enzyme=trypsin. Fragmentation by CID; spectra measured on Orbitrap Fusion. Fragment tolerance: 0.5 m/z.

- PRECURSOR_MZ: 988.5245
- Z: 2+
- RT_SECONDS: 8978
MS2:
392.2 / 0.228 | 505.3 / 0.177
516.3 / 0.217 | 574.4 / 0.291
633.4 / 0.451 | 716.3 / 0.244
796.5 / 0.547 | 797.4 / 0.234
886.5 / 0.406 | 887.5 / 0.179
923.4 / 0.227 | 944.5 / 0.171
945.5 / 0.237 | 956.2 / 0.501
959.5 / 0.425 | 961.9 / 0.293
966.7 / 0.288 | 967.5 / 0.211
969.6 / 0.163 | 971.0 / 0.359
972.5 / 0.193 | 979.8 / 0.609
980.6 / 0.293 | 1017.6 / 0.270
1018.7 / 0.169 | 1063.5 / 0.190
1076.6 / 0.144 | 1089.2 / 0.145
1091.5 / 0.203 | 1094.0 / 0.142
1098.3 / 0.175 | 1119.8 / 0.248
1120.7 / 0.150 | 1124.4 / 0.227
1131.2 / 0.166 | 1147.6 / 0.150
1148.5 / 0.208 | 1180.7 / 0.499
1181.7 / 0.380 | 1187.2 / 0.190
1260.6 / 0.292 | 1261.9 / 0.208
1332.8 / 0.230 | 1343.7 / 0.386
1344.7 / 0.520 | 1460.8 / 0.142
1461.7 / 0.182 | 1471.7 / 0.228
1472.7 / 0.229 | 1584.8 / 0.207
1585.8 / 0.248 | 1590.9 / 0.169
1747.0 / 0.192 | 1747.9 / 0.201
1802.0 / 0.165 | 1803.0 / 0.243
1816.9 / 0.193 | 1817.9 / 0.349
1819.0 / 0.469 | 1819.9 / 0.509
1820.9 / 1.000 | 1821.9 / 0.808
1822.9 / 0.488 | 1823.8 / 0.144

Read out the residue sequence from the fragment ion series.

Precursor neutral mass is 1975.034 Da (m/z 988.5245, charge state 2+).

Here is the y series, read from the C-terminus and starting from water plus a proton (19.018):
y(n) 516.3: +497.3 = an unread stretch
y(n) 716.3: +200.0 = a gap that could be A + E, or L/I + S, or T + V
y(n) 886.5: +170.2 = a gap that could be A + V, or G + L/I
y(n) 1017.6: +131.1 = M
y(n) 1180.7: +163.1 = Y
y(n) 1343.7: +163.0 = Y
y(n) 1471.7: +128.0 = Q
y(n) 1584.8: +113.1 = L/I
Beyond the last y ion, up to the whole peptide (MH+): 391.2 = S with the terminal +304.21

Series: b; read from: N-terminus; start: a proton (1.007):
b1 392.2: +391.2 = S with the terminal +304.21
b2 505.3: +113.1 = L/I
b3 633.4: +128.1 = Q
b4 796.5: +163.1 = Y
b5 959.5: +163.0 = Y
b7 1147.6: +188.1 = a gap that could be G + M, or S + T
b8 1260.6: +113.0 = L/I
b10 1460.8: +200.2 = a gap that could be A + E, or L/I + S, or T + V
b(n) 1802.0: +341.2 = an unread stretch
From the last b ion to the whole peptide (MH+ - H2O): 156.0 = R

The complement of y 886.5 lies 57.1 from b 1147.6: G

Result: [+304.2071]-SLQYYMGL[200.2][341.2]R, incomplete where a mass is shown. L = Leu or Ile.

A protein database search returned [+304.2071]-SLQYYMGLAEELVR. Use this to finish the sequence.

The gap of 200.2 is AE, calculated 200.080.
The gap of 341.2 is ELV, calculated 341.195.
Its calculated mass is 1975.041 Da, and the precursor gives 1975.034.

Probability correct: 0.99
Annotated peaks: y4 (516.3); y6 (716.3); y8 (886.5); y9 (1017.6); y10 (1180.7); y11 (1343.7); y12 (1471.7); y13 (1584.8); b1 (392.2); b2 (505.3); b3 (633.4); b4 (796.5); b5 (959.5); b7 (1147.6); b8 (1260.6); b10 (1460.8); b13 (1802.0); precursor-H2O²⁺ (979.8); b4 isotope (797.4); y8 isotope (887.5); y9 isotope (1018.7); y10 isotope (1181.7); y12 isotope (1472.7); y13 isotope (1585.8)